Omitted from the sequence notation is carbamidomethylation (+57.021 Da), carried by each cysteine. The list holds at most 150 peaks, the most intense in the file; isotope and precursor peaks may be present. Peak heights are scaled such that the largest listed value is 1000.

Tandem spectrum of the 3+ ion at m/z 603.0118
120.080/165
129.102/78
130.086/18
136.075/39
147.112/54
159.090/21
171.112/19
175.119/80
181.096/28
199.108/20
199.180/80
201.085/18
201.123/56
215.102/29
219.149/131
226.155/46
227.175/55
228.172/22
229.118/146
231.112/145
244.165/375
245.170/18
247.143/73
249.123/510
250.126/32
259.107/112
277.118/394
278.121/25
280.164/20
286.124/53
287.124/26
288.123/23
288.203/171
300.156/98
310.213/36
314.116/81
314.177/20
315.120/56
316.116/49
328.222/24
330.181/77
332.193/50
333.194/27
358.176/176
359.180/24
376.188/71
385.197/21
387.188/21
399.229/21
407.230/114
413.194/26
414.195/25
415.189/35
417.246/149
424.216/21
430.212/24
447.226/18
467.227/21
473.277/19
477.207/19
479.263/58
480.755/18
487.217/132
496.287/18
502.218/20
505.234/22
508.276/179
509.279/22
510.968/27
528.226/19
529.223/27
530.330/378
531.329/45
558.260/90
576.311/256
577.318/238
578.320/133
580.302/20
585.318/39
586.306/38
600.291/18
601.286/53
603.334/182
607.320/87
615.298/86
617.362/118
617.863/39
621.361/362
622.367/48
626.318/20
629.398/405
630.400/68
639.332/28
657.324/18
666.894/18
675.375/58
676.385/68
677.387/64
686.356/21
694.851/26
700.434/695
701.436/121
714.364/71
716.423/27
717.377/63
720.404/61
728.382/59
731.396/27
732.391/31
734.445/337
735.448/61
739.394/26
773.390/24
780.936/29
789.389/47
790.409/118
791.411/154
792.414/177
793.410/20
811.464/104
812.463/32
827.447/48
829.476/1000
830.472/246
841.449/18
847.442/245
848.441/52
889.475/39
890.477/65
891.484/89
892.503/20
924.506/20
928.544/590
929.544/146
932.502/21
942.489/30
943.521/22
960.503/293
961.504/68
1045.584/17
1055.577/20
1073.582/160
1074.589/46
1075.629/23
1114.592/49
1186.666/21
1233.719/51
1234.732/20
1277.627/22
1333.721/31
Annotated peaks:
m/z 147.112: y1 +K
m/z 244.165: y2 +P
m/z 407.230: y3 +Y
m/z 508.276: y4 +T
m/z 621.361: y5 +L
m/z 734.445: y6 +I
m/z 1075.629: y9 +DLL
m/z 1333.721: y11 +EE
m/z 780.936: y13^2 +VK
m/z 247.143: b2 +FV
m/z 732.391: b6
m/z 424.216: b7^2 +D
m/z 960.503: b8 +L
m/z 480.755: b8^2
m/z 1073.582: b9 +L
m/z 1186.666: b10 +I
m/z 129.102: y1-H2O
m/z 130.086: y1-NH3
m/z 226.155: y2-H2O
m/z 716.423: y6-H2O
m/z 942.489: b8-H2O
m/z 1055.577: b9-H2O
m/z 585.318: b10-NH3^2
m/z 219.149: a2
m/z 932.502: a8
m/z 1045.584: a9
m/z 310.213: int(ILT-H2O)
m/z 328.222: int(ILT)
m/z 387.188: int(KEE)
m/z 120.080: Imm-F
m/z 136.075: Imm-Y
m/z 245.170: y2 13C
m/z 509.279: y4 13C
m/z 622.367: y5 13C
m/z 735.448: y6 13C
m/z 961.504: b8 13C
m/z 1074.589: b9 13C
Candidate peptides: {"FVVKEEDLLILTYPK": "99%"}
Mods: none
Calculated mass: 1806.0179 Da
Intensity explained: 23%
Observed mass: 1806.014 Da
Looks chimeric with: EFVEAVLELR [z=2] - y1 175.119, b2 277.118, y2 288.203, b3 376.188, y3 417.246, y4 530.330, y5 629.398, y6 700.434, y7 829.476, y8 928.544

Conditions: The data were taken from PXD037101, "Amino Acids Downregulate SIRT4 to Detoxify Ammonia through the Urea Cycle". The sample is from Mus musculus. Recorded for this sample: material: liver; extract: carbamyl-lysine peptide immunoenrichment. Digestion: trypsin. MS instrument: Orbitrap Fusion Lumos | fragmentation: HCD.